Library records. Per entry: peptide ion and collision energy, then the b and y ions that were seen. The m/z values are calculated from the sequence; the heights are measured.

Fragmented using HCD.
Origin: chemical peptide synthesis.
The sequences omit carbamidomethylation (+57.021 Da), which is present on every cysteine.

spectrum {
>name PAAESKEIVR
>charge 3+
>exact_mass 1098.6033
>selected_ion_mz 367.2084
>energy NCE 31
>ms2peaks
169.097  27 b2
175.119  67 y1
240.134  22 b3
274.187  25 y2
322.708  7 y5^2+
357.177  3 b7^2+
366.224  19 y6^2+
369.177  13 b4
387.271  54 y3
430.745  10 y7^2+
456.209  7 b5
466.264  30 y8^2+
501.783  37 y9^2+
516.314  100 y4
644.409  17 y5
731.441  38 y6
860.484  18 y7
931.521  2 y8
}

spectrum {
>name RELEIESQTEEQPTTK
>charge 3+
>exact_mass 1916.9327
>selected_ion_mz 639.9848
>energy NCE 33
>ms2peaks
147.113  11 y1
248.160  17 y2
264.642  2 b4^2+
286.151  3 b2
321.184  2 b5^2+
349.208  7 y3
385.706  10 b6^2+
399.235  11 b3
429.222  6 b7^2+
446.261  97 y4
467.230  2 y8^2+
528.278  98 b4
543.775  8 b9^2+
574.320  13 y5
639.296  2 y11^2+
641.362  93 b5
703.362  39 y6
770.404  100 b6
832.405  41 y7
857.436  27 b7
933.452  59 y8
985.495  25 b8
1061.511  5 y9
1086.543  6 b9
1148.543  10 y10
1215.585  5 b10
1344.628  2 b11
}

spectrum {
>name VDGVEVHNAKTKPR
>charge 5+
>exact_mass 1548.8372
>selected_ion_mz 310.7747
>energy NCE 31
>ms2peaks
136.589  5 y2^2+
175.119  34 y1
215.103  11 b2
251.161  8 y4^2+
272.124  12 b3
272.172  100 y2
315.208  8 y5^2+
317.854  55 y8^3+
350.727  8 y6^2+
350.877  12 y9^3+
393.891  2 y10^3+
400.267  35 y3
407.748  39 y7^2+
426.914  3 y11^3+
459.249  3 b13^3+
476.278  83 y8^2+
501.314  85 y4
525.812  16 y9^2+
590.333  14 y10^2+
629.409  20 y5
700.446  25 y6
814.489  40 y7
951.548  4 y8
}